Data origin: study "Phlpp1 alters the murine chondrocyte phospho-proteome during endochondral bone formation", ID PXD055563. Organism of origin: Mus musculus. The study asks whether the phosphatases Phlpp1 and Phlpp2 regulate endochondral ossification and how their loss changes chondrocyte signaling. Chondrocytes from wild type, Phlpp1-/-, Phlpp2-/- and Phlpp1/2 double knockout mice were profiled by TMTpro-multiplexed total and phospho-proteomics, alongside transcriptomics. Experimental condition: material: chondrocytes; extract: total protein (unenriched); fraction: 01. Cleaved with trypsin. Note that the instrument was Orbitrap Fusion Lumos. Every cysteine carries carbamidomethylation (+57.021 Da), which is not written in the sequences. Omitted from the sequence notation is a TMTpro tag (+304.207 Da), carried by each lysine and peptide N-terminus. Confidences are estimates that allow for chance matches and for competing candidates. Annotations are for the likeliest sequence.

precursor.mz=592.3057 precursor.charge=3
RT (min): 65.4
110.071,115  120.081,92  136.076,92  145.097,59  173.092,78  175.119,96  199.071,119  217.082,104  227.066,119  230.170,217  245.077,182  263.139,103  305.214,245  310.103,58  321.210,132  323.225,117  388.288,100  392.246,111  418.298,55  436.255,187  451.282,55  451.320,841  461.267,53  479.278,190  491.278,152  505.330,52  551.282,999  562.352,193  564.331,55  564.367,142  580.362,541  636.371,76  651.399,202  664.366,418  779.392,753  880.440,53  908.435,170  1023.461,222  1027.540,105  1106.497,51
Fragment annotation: 551.282 b2+ | 451.320 y1+ | 779.392 b4+ | 580.362 y2+ | 664.366 b3+ | 305.214 cleaved tag | 1023.461 b6+ | 651.399 y3+ | 562.352 y2-H2O+ | 436.255 b1+ | 245.077 internal DE | 908.435 b5+ | 227.066 internal DE-H2O | 199.071 internal DT-H2O | 217.082 internal DT | 173.092 internal TA | 636.371 a3+ | 145.097 internal TA-CO | 880.440 a5+ | 1106.497 b7-H2O+
Best match: MDIDEDTAEK - 99%
Molecular formula: C62[13C]14H125N13[15N]4O28S
Calculated mass: 1773.8952 Da
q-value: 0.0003
Taxon: Mus musculus
Neutral mass: 1773.895 Da
Residues whose order the peaks leave open: none